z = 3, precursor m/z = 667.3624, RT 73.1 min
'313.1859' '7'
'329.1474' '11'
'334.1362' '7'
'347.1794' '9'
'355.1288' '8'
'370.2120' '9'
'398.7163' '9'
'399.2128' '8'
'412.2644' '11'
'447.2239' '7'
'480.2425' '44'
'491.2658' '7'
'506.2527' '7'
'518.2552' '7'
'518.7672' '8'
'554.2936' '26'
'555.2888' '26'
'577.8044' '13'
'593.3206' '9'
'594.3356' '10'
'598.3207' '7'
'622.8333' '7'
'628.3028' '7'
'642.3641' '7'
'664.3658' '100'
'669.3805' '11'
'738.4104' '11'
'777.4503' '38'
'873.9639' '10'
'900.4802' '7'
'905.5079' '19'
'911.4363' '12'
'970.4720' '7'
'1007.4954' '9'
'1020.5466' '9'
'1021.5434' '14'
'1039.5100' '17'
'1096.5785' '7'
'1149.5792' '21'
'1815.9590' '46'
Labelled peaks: y4 at 480.2425, y5 at 593.3206, y6 at 664.3658, y7 at 777.4503, y9 at 905.5079, y10 at 1020.5466, y11 at 1149.5792, y17 at 1815.9590, b7 at 738.4104, y12-18^2+ at 622.8333, int QAL at 313.1859, int EQA at 329.1474, int LFGE at 447.2239, int PKEQA at 554.2936
Match: AIPKEQALEDGAIALFGEK
Estimated probability: 99%
Precursor error: +1.4 ppm
Share of listed intensity explained: 58%
Backbone bonds with an ion: 9 of 18
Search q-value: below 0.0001
Source protein: Alanine--tRNA ligase (alaS, A5FIP9)
Position in protein: 638-656
Stretches of unproven order: A1-I2, P3-A7, G11-A12, F16-K19

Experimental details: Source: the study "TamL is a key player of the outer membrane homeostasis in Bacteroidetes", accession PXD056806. Species of origin: Flavobacterium johnsoniae. Recorded for this sample: medium: CYE medium. Digestion of the proteins employed trypsin. Instrument: timsTOF Pro.